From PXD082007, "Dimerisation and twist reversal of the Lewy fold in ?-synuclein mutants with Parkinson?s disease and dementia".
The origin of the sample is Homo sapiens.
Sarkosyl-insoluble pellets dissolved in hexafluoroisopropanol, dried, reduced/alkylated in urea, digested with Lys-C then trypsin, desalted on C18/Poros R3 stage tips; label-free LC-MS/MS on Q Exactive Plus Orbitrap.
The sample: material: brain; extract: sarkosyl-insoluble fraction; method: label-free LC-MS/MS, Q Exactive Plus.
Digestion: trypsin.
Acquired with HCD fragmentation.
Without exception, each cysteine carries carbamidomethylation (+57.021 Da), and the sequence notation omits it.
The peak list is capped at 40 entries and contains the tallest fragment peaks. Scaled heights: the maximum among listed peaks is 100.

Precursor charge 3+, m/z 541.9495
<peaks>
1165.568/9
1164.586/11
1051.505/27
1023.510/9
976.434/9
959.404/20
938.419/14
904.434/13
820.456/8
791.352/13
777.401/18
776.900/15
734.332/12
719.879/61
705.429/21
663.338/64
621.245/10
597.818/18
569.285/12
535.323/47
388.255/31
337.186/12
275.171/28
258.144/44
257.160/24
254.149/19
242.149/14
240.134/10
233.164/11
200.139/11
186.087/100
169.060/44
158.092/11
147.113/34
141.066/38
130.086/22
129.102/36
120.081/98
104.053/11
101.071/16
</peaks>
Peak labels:
147.113: y1
275.171: y2
388.255: y3
535.323: y4
705.429: y6
820.456: y7
597.818: y10^2+
663.338: y11^2+
719.879: y12^2+
776.900: y13^2+
186.087: b2
976.434: b9
129.102: y1-H2O
130.086: y1-NH3
257.160: y2-H2O
258.144: y2-NH3
169.060: b2-NH3
569.285: b5-NH3
959.404: b9-NH3
158.092: a2
242.149: int LQ
101.071: imm. Q
104.053: imm. M
120.081: imm. F
777.401: y13^2+ M+1
Peptide matches:
1. ANIMRMSDGLFLQK (99%)
Modifications: none
Formula: C70H118N20O20S2
Monoisotopic mass: 1622.8273 Da
Error: -0.4 ppm
Bond coverage: 11 of 13
Protein: Isocitrate dehydrogenase [NAD] subunit alpha, mitochondrial (IDH3A, P50213)
Location: 201-214
Organism: Homo sapiens
Residues the ladder does not order: R5-S7